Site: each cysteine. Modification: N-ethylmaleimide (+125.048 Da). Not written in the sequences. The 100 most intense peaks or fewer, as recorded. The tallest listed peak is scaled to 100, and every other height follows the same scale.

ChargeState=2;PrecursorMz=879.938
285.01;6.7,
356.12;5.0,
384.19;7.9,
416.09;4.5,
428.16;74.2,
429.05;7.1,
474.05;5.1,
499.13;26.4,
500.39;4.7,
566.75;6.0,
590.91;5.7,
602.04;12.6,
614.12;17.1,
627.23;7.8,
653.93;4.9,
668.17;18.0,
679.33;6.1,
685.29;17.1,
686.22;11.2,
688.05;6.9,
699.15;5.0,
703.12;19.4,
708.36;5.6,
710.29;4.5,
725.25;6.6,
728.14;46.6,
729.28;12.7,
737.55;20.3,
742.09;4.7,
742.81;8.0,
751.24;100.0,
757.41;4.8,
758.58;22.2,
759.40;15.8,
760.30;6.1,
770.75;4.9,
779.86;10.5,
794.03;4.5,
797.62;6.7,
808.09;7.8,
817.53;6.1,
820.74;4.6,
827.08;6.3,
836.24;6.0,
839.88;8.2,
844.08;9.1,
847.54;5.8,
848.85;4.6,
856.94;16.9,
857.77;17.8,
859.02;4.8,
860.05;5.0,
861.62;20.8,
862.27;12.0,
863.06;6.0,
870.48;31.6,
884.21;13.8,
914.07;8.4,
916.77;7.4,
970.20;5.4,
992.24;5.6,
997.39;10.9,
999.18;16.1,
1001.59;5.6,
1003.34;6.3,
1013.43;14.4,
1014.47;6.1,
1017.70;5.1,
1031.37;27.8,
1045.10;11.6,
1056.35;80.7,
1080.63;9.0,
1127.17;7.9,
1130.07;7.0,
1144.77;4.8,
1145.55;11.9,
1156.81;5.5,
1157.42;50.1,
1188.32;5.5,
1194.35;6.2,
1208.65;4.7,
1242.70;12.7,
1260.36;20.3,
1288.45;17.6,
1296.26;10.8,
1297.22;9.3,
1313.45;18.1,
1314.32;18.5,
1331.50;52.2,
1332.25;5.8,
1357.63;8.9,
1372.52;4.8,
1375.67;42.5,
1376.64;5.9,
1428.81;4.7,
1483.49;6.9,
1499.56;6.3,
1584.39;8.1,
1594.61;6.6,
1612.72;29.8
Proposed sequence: GNIVSMTGDGVNDAPALK
Confidence: 0.99
Alternatives: none close
PTMs: none
Elemental formula: C73H123N21O27S
Cleavages seen: 13 of 17
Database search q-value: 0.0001
Measured neutral mass: 1757.861 Da
Ion assignments: 428.16: y4, 499.13: y5, 614.12: y6, 728.14: y7, 884.21: y9, 999.18: y10, 1056.35: y11, 1157.42: y12, 1288.45: y13, 1375.67: y14, 737.55: y15++, 285.01: b3, 384.19: b4, 602.04: b6, 703.12: b7, 1031.37: b11, 1145.55: b12, 1260.36: b13, 1331.50: b14, 1499.56: b16, 1612.72: b17, 710.29: y7-H2O, 685.29: b7-H2O, 742.09: b8-H2O, 1013.43: b11-H2O, 1313.45: b14-H2O, 1314.32: b14-NH3, 1594.61: b17-H2O, 356.12: a4, 1003.34: a11, 870.48: prec-H2O++, 429.05: y4 isotope, 729.28: y7 isotope, 1014.47: b11-H2O isotope, 1376.64: y14 isotope

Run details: The proteins were cleaved with trypsin. Mass spectrometer: Orbitrap Fusion Lumos. Fragmentation method: CID. Fragments were measured at unit resolution, so match them within 0.5 m/z.